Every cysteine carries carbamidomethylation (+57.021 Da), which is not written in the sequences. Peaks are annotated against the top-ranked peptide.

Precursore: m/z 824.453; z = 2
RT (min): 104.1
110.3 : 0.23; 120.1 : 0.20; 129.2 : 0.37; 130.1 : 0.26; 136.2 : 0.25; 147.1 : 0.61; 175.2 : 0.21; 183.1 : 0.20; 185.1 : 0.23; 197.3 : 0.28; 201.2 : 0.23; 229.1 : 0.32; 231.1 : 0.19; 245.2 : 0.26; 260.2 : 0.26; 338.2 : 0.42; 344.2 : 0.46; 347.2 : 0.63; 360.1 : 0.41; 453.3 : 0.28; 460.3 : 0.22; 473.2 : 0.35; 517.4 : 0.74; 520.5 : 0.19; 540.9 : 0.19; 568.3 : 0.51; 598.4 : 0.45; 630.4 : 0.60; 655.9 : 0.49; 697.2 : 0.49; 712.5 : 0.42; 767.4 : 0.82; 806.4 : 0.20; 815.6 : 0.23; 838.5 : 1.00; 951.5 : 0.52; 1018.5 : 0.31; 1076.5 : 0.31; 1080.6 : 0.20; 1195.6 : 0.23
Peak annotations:
147.1: y1 +K
260.2: y2 +L
347.2: y3 +S
460.3: y4 +I
517.4: y5 +G
630.4: y6 +L
767.4: y7 +H
838.5: y8 +A
951.5: y9 +L
1080.6: y10 +E
540.9: y10++
1195.6: y11 +D
598.4: y11++
655.9: y12++ +D
712.5: y13++ +L
338.2: b3 +[-17.0265]-QIL
453.3: b4 +D
568.3: b5 +D
697.2: b6 +E
1018.5: b9 +LAH
815.6: parent-H2O++
110.3: imm(H)
Sequences that fit:
* [-17.0265]-QILDDELAHLGISLK [very strong]
PTMs: cyclisation to pyroglutamate on the N-terminus
Elemental formula: C74H122N18O24
Monoisotopic mass: 1646.8879 Da
Explained intensity: 67%
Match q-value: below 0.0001
Precursor neutral mass: 1646.891 Da

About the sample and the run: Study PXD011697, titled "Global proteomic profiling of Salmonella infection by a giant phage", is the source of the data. The origin of the sample is Salmonella phage SPN3US. Cleaved with trypsin. Spectra were acquired on Orbitrap Fusion Lumos. Fragment tolerance: 0.5 m/z.